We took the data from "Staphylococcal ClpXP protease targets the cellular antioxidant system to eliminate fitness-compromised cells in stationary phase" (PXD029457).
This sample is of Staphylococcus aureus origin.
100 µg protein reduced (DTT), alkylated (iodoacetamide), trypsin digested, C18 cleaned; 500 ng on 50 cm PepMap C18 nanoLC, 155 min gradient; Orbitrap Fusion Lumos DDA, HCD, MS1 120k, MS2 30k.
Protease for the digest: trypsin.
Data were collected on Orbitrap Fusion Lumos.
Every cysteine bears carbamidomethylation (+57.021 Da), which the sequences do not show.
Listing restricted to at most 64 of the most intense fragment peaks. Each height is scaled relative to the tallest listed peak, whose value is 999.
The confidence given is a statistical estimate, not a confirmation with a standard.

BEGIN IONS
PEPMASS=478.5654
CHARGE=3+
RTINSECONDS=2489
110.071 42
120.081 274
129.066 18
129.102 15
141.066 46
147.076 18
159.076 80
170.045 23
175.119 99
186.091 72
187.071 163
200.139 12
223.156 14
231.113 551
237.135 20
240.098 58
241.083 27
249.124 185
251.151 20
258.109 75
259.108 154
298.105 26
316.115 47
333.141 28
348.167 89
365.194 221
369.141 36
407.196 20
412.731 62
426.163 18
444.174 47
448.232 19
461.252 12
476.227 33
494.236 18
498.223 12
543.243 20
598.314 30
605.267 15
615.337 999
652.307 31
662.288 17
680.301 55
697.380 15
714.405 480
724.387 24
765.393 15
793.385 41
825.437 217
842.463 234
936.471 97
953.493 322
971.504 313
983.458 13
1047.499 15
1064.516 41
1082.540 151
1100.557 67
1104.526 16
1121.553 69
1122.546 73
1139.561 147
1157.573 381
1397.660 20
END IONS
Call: EFGEEQVHIW(+3.99)R (0.90)
PTMs: oxidation to kynurenine on W10 | Elemental formula: C64H92N18O20 | Calculated mass: 1432.6735 Da | Error: +0.6 ppm | Explained intensity: 76% | Measured neutral mass: 1432.674 Da | Residues whose order the peaks leave open: E1-F2, H8-I9
Assigned peaks: 110.071: imm H, 120.081: imm F, 159.076: int(GE-CO), 175.119: y1, 187.071: int(GE), 223.156: int(HI-CO), 237.135: int(VH), 240.098: int(EQ-H2O), 249.124: a2, 251.151: int(HI), 258.109: int(EQ), 259.108: b2-H2O, 298.105: int(GEE-H2O), 316.115: int(GEE), 348.167: y2-NH3, 365.194: y2, 444.174: int(GEEQ), 461.252: y3-NH3, 494.236: int(EQVH), 598.314: y4-NH3, 615.337: y4, 697.380: y5-NH3, 714.405: y5, 825.437: y6-NH3, 842.463: y6, 953.493: y7-H2O, 971.504: y7, 1082.540: y8-H2O, 1100.557: y8, 1139.561: y9-H2O, 1157.573: y9